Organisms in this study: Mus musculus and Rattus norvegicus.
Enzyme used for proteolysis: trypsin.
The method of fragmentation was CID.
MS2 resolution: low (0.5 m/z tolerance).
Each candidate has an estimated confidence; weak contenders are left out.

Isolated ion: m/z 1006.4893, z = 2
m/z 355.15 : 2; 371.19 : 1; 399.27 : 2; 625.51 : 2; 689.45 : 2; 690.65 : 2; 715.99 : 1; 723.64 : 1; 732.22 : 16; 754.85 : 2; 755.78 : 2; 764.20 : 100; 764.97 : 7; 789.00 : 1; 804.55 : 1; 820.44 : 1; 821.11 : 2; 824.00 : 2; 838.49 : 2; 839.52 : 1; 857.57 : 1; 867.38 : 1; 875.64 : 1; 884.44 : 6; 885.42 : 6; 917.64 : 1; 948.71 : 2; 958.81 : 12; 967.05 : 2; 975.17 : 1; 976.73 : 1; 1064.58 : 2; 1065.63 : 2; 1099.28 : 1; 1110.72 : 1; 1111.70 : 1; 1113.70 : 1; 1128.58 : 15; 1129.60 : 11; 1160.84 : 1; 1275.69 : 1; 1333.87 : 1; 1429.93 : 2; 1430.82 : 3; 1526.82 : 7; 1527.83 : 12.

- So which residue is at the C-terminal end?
  Lysine (K).

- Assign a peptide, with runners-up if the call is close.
  * EDQLPPGFPNIDM(+15.99)GPQLK | secure

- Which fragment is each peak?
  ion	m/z
y(6)	689.45
y(14)(2+)	764.20
b(8)	884.44
y(10)	1128.58
y(10) isotope	1129.60
y(14)	1526.82
b(14)	1527.83

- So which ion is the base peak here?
  The signal at m/z 764.20 corresponds to y(14)(2+), namely the last 14 residues (PPGFPNIDMGPQLK), charge 2+.

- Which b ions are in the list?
  b8 and b14.

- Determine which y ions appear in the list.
  y6, y10 and y14.